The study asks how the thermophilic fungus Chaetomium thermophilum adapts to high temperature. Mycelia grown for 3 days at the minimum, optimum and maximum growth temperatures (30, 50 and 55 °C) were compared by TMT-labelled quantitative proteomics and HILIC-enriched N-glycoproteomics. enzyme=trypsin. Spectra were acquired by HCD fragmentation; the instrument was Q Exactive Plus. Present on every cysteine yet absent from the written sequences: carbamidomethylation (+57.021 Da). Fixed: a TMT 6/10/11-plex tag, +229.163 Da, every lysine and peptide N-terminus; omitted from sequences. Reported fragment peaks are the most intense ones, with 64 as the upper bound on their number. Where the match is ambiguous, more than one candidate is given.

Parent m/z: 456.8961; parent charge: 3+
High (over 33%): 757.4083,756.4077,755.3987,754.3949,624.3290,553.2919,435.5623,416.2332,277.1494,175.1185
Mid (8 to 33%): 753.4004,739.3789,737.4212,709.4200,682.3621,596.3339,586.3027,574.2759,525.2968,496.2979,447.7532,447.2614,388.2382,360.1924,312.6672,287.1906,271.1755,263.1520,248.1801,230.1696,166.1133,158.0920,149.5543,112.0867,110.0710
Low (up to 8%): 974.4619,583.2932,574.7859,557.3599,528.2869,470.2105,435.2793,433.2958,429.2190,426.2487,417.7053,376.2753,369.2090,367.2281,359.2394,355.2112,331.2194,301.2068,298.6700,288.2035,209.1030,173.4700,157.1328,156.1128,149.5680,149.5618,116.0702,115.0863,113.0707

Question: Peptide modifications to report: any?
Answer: Yes, modified as follows: oxidation on M2.

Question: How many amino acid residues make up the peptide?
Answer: The peptide is 10 residues long.

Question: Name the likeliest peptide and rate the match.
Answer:
  AM[Oxidation]SDSSVDRR (95%)

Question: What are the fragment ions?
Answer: 112.0867 -> imm. R-17, 158.0920 -> y1-17, 166.1133 -> y2^2, 175.1185 -> y1, 230.1696 -> intact tag, 301.2068 -> b1, 331.2194 -> y2, 360.1924 -> y6^2, 417.7053 -> y7^2, 429.2190 -> y3-17, 435.5623 -> p-64^3, 528.2869 -> y4-17, 586.3027 -> b4-64, 974.4619 -> b8-64

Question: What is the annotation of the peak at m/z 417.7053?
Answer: At m/z 417.7053 the ion is y7^2, which denotes the last 7 residues (DSSVDRR), charge 2+.